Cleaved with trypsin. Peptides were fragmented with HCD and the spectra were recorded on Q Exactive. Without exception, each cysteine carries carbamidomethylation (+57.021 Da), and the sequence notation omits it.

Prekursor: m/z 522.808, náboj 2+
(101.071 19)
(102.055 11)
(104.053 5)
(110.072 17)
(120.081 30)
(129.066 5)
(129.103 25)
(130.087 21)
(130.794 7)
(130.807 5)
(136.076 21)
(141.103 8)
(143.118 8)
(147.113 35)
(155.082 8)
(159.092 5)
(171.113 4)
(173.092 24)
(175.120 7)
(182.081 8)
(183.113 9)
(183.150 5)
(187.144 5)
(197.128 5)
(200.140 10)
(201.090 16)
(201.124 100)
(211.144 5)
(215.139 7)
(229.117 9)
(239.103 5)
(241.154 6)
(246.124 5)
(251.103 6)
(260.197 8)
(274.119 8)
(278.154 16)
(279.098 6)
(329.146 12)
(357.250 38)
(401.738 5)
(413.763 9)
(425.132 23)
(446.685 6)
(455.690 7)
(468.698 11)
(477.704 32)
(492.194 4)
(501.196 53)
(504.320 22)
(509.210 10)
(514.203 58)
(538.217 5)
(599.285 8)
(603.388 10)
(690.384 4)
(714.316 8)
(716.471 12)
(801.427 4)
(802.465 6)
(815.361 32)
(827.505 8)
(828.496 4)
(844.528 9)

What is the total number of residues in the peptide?
Residue count: 9.

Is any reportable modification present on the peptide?
No modifications to list.

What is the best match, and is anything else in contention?
AEQLVFPLK, 99%

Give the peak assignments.
101.071 is imm Q | 102.055 is imm E | 120.081 is imm F | 129.103 is y1-H2O | 130.087 is y1-NH3 | 147.113 is y1 | 173.092 is a2 | 201.090 is b2 | 260.197 is y2 | 329.146 is b3 | 357.250 is y3 | 504.320 is y4 | 603.388 is y5 | 716.471 is y6 | 827.505 is y7-NH3 | 844.528 is y7

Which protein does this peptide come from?
UTP14A small subunit processome component (UTP14A, A0A8V0YPS6, Gallus gallus), residues 169 to 177.

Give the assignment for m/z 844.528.
m/z 844.528 is y7: the last 7 residues (QLVFPLK), charge 1+.

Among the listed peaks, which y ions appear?
y1, y2, y3, y4, y5, y6 and y7.

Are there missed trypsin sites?
No site was missed.